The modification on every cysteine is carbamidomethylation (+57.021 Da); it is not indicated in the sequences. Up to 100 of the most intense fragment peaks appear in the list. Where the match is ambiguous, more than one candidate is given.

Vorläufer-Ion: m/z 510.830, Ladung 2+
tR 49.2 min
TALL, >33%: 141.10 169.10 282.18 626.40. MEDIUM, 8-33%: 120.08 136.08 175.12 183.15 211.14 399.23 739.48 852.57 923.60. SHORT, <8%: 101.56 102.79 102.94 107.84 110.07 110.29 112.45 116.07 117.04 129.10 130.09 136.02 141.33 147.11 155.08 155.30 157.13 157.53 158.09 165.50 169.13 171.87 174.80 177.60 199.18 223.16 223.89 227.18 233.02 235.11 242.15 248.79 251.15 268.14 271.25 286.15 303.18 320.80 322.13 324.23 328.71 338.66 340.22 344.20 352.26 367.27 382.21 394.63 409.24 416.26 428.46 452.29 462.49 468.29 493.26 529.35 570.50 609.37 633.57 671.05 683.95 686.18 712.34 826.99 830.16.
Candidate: PALLPLLQR
Assignment confidence: confident, 99%
Chemical formula: C48H85N13O11
Explained intensity: 74%
Bonds covered: 8 of 8
Organism: Homo sapiens
Peak identities: a2 (141.10), y1-NH3 (158.09), b2 (169.10), y1 (175.12), int. LP-CO (183.15), int. LL-CO (199.18), int. LP (211.14), int. LL (227.18), int. LQ (242.15), b3 (282.18), y2-NH3 (286.15), y2 (303.18), int. LLP (324.23), y3-NH3 (399.23), y3 (416.26), int. PLLQ (452.29), y4 (529.35), y5-NH3 (609.37), y5 (626.40), y6 (739.48), y7 (852.57), y8 (923.60)

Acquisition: The sample comes from Homo sapiens. Sample conditions: clinical group: histologically normal; time: adult; material: monocytes; extract: basic reversed-phase peptide fractionation; method: basic reversed-phase fractionation, LTQ Orbitrap Velos; fraction: 04. Protein digestion was performed with trypsin. Note that fragmentation was by HCD.